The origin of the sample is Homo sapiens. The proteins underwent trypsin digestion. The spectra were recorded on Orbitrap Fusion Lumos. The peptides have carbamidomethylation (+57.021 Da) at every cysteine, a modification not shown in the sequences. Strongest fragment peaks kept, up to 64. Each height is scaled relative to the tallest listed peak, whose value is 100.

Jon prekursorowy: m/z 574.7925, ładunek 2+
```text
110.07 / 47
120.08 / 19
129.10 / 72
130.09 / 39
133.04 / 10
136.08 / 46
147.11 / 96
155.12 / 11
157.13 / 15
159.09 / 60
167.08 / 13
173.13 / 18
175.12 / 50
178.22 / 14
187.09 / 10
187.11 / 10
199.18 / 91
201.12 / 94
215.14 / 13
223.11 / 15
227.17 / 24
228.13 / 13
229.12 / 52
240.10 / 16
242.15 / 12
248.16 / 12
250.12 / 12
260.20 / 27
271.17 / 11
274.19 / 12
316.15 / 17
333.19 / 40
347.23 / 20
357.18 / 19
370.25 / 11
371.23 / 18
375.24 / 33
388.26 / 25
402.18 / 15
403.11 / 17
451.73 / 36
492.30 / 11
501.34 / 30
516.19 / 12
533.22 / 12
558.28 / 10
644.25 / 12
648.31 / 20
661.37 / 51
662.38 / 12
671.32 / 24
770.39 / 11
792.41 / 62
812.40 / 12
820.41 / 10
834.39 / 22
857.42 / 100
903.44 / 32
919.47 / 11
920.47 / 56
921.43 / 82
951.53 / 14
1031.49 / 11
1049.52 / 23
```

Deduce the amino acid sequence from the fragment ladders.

At charge 2+, a precursor m/z of 574.7925 gives a neutral mass of 1147.570 Da.

y series read C-terminus first; origin at water plus a proton (19.018):
y1 147.11: +128.09 = K
y2 260.20: +113.09 = L/I
y3 388.26: +128.06 = Q
y4 501.34: +113.08 = L/I
y5 661.37: +160.03 = C(+57.02)
y6 792.41: +131.04 = M
y7 920.47: +128.06 = Q
y8 1049.52: +129.05 = E
Gap from the last y ion to MH+: 99.06 = V

Take a proton (1.007) as the start and read the b series from the N-terminus:
b2 229.12: +228.11 = possibly D + L/I, or E + V, or M + P (order not shown)
b3 357.18: +128.06 = Q

The spectrum matches VEQMCIQIK, whose calculated mass is 1147.573 Da. These steps cannot tell L from I.

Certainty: high, 99%
Matched peaks:
- 129.10: y1-H2O
- 130.09: y1-NH3
- 133.04: imm(C(cam))
- 147.11: y1
- 201.12: a2
- 229.12: b2
- 260.20: y2
- 357.18: b3
- 370.25: y3-H2O
- 371.23: y3-NH3
- 388.26: y3
- 402.18: internal CIQ
- 501.34: y4
- 533.22: internal QMCI
- 661.37: y5
- 792.41: y6
- 903.44: y7-NH3
- 920.47: y7
- 1031.49: y8-H2O
- 1049.52: y8